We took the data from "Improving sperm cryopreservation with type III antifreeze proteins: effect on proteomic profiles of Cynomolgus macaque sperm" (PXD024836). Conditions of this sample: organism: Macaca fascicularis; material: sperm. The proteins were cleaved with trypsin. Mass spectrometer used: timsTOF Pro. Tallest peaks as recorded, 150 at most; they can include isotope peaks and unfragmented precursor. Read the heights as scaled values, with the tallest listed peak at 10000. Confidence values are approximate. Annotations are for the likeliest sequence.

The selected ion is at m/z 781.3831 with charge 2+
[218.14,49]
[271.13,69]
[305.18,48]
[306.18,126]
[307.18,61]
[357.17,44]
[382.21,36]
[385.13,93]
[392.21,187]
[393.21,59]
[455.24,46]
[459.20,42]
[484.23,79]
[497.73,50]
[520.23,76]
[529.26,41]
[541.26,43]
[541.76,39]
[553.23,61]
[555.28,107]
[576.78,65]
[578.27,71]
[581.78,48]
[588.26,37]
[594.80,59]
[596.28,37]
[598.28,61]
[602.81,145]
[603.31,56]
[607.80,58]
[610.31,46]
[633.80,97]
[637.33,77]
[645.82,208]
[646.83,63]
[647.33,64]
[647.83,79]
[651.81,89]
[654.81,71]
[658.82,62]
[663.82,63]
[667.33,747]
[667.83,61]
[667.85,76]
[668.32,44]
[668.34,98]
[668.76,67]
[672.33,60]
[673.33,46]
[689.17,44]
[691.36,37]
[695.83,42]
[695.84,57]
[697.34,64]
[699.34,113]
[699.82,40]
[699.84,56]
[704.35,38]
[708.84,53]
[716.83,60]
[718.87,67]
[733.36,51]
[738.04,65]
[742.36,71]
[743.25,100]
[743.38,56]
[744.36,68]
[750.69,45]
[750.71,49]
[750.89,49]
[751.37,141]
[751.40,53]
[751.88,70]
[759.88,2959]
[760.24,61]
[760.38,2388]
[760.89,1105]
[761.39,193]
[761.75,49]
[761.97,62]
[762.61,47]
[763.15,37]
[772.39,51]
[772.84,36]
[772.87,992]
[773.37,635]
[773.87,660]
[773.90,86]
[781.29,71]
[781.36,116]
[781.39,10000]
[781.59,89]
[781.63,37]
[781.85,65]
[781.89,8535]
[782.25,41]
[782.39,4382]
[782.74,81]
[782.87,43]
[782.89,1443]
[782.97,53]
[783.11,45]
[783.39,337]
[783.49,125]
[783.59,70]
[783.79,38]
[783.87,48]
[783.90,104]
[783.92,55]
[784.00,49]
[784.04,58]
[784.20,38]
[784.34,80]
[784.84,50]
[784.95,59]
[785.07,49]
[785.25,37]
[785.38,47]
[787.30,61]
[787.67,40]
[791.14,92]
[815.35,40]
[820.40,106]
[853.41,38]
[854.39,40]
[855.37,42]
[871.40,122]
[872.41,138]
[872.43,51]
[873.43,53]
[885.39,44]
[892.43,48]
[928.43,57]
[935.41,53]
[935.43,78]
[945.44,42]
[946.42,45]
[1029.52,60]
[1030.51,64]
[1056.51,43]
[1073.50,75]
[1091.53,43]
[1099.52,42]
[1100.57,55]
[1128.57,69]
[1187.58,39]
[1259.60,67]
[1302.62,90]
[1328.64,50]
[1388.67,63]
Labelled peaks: 392.21 [y4], 691.36 [y7], 871.40 [b8], 928.43 [b9], 1328.64 [b13], 744.36 [y14-NH3²⁺], 853.41 [b8-H2O], 854.39 [b8-NH3], 520.23 [b10-H2O²⁺], 576.78 [b11-H2O²⁺], 699.34 [b14-H2O²⁺], 699.82 [b14-NH3²⁺], 772.39 [parent-H2O²⁺], 772.87 [parent-NH3²⁺], 781.39 [parent²⁺], 393.21 [y4 13C], 699.84 [b14-H2O²⁺ 13C], 773.37 [parent-NH3²⁺ 13C], 773.87 [parent-NH3²⁺ 13C2]
Suggested sequence: GGDWRADLGEISASK
Estimated confidence: high
Runners-up: none in contention
Modified residues: none
Molecular formula: C66H104N20O24
Calculated monoisotopic mass: 1560.7532 Da
Precursor error: -1.0 ppm
Share of listed intensity explained: 31%
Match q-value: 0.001
Precursor neutral mass: 1560.752 Da